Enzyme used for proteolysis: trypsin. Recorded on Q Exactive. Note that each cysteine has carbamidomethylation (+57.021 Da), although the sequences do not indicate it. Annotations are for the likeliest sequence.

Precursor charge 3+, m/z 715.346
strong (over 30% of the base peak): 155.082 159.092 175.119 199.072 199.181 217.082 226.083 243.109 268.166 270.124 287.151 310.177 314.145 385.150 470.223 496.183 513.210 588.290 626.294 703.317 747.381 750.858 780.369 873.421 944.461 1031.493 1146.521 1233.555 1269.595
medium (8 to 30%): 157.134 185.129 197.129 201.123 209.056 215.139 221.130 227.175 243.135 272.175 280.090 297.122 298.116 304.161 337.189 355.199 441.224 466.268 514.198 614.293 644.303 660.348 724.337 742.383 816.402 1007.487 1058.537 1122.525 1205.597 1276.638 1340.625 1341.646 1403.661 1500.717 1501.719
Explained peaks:
155.082	int(PG)
159.092	imm(W)
175.119	y1+
201.123	int(LS)
215.139	int(EI-CO)
243.135	int(EI)
268.166	int(IPG)
304.161	y2+
355.199	int(PGLS)
385.150	b3-NH3+
441.224	y3+
470.223	int(PGLSD)
513.210	b4-H2O+
514.198	b4-NH3+
588.290	y4+
626.294	b5-H2O+
644.303	b5+
703.317	y5+
724.337	b6-NH3+
750.858	y14++
780.369	b7-H2O+
816.402	y6+
873.421	y7+
944.461	y8+
1031.493	y9+
1146.521	y10+
1233.555	y11+
1403.661	y13+
1500.717	y14+
1501.719	y14+ 13C
Ranking:
* QW(ox)AEIPGLSDSAGLDFHER: 0.65
Observed mass: 2143.016 Da